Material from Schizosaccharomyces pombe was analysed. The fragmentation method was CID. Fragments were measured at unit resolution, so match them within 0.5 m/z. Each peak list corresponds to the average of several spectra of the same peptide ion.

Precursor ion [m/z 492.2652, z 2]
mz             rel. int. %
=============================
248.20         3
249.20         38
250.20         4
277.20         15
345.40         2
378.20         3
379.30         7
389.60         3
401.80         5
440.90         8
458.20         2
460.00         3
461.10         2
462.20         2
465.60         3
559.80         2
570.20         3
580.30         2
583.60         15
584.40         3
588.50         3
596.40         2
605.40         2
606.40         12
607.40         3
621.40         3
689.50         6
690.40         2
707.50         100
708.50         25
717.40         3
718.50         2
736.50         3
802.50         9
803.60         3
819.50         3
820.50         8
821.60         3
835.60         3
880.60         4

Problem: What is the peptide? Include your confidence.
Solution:
  YLTNLMTK - 0.99

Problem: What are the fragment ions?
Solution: {"y2": 248.20, "y3": 379.30, "y5": 606.40, "y6": 707.50, "b2": 277.20, "b3": 378.20, "b5": 605.40, "b6": 736.50, "y6-H2O": 689.50, "y7-H2O": 802.50, "b7-H2O": 819.50, "a2": 249.20, "y5 M+1": 607.40, "y6 M+1": 708.50, "y7-H2O M+1": 803.60}

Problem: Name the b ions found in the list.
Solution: b2, b3, b5 and b6.